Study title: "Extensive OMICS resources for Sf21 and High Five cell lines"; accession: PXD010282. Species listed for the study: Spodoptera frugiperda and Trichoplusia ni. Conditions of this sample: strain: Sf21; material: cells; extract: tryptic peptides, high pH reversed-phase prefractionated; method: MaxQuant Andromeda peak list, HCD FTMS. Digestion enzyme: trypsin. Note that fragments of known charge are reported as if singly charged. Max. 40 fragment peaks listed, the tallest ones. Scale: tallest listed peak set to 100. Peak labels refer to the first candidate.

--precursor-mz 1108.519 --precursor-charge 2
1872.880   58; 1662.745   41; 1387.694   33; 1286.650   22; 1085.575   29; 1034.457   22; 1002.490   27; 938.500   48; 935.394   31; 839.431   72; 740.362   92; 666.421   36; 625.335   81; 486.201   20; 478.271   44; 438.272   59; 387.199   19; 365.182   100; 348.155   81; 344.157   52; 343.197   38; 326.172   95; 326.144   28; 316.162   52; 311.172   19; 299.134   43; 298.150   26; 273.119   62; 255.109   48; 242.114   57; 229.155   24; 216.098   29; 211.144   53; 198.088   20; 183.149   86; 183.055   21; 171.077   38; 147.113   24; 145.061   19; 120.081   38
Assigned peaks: 120.081: Imm-F; 145.061: b2; 147.113: y1; 183.149: PL-CO internal; 198.088: b3-H2O; 211.144: PL internal; 216.098: b3; 255.109: b4-H2O; 273.119: b4; 316.162: a5; 326.144: b5-H2O; 326.172: PLD internal; 344.157: b5; 348.155: y2-NH3; 365.182: y2; 478.271: y3; 486.201: PLDC[Carbamidomethyl] internal; 625.335: y4; 740.362: y5; 839.431: y6; 938.500: y7; 1085.575: y8; 1286.650: y10; 1387.694: y11; 1662.745: y13; 1872.880: y15
Candidate sequences: {"SGAGAPLDC[Carbamidomethyl]TSNFVVDFIW[Dioxidation]K": 0.90}
PTMs: carbamidomethylation on C9 and dioxidation on W19; Calculated mass: 2215.0256 Da; Explained intensity: 74%; Bonds covered: 15 of 19; Measured neutral mass: 2215.023 Da; Order not fixed by the main ion series: S1-G2, P6-L7, D8-C9, S11-N12